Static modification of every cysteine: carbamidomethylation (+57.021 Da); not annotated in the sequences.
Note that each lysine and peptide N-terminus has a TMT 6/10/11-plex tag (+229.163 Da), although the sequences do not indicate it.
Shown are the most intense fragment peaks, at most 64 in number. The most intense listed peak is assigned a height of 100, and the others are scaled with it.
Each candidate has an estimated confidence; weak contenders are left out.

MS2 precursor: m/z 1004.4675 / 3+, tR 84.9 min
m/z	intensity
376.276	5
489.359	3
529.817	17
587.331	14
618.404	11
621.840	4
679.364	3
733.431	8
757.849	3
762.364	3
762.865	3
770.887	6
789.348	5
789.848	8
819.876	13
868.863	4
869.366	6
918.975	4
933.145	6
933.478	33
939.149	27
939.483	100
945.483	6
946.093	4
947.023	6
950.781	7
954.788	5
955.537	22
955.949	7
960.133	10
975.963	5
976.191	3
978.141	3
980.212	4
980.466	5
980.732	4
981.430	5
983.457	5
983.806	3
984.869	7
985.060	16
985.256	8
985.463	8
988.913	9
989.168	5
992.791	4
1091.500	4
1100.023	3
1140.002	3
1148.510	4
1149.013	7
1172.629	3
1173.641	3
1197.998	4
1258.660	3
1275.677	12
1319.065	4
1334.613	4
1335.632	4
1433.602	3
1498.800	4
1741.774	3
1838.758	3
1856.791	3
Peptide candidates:
  NEKIDDS[Phospho]NS[Phospho]DSNNNIDELK - confident
Mods: phosphorylation on S7 and phosphorylation on S9; Molecular formula: C109[13C]12H200N29[15N]3O52P2; Precursor error: +0.9 ppm; Intensity explained: 23%; From protein: U4/U6 snRNA-associated-splicing factor, putative (PF3D7_0920900, Q8I2U4); Protein's organism: Plasmodium falciparum; Observed mass: 3010.381 Da
Explained peaks: y1 +K (376.28), y2 +L (489.36), y3 +E (618.40), y4 +D (733.43), y9 (1275.68), y13 (1838.76), b5^2 (529.82), b6^2 +D (587.33), b10^2 (868.86), y9-17 (1258.66), b7-98^2 (621.84), b9-98^2 (762.36), b10-98^2 (819.88), b16-98^2 (1148.51), b9-98^2 iso1 (762.87), b10^2 iso1 (869.37), b16-98^2 iso1 (1149.01)

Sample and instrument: In terms of species, the sample is from Plasmodium falciparum 3D7. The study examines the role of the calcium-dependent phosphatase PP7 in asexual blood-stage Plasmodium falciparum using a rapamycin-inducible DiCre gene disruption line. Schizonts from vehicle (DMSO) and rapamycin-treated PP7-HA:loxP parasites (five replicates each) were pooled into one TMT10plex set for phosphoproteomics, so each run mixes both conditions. Recorded for this sample: strain: 3D7 DiCre PP7-HA:loxP; material: schizonts (saponin-lysed parasite pellet); medium: RPMI 1640 with Albumax II in human erythrocytes; extract: SMOAC phosphopeptide enrichment, basic reversed-phase fractionation; tmt channels: vehicle (DMSO) vs rapamycin-induced PP7 disruption, 5 each; fraction: fraction 4. The proteins were cleaved with trypsin. Data were collected with CID fragmentation on Orbitrap Eclipse.